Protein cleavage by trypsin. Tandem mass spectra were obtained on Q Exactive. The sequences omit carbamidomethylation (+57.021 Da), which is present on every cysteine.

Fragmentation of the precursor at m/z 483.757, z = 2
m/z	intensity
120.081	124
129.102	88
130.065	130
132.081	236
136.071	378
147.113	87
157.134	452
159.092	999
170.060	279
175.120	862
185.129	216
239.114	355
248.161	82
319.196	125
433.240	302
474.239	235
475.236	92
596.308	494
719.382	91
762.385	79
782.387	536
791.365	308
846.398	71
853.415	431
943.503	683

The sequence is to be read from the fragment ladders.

The 2+ precursor ion, m/z 483.757, has neutral mass 965.499 Da.

y ladder as read from the C-terminus, with water plus a proton (19.018) as the base:
y1 147.113: +128.095 = K
y2 248.161: +101.048 = T
y3 319.196: +71.035 = A
y4 433.240: +114.044 = N
y5 596.308: +163.068 = Y
y6 782.387: +186.079 = W
y7 853.415: +71.028 = A
Beyond the last y ion, up to the whole peptide (MH+): 113.09 = L/I

Spectrum assigned to LAWYNATK (calc. 965.497 Da). Caveat: nothing in these steps tells L from I.

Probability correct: 0.99
Assigned peaks: 129.102 is y1-H2O, 147.113 is y1, 157.134 is a2, 159.092 is imm. W, 185.129 is b2, 248.161 is y2, 319.196 is y3, 433.240 is y4, 475.236 is p-NH3²⁺, 596.308 is y5, 782.387 is y6, 853.415 is y7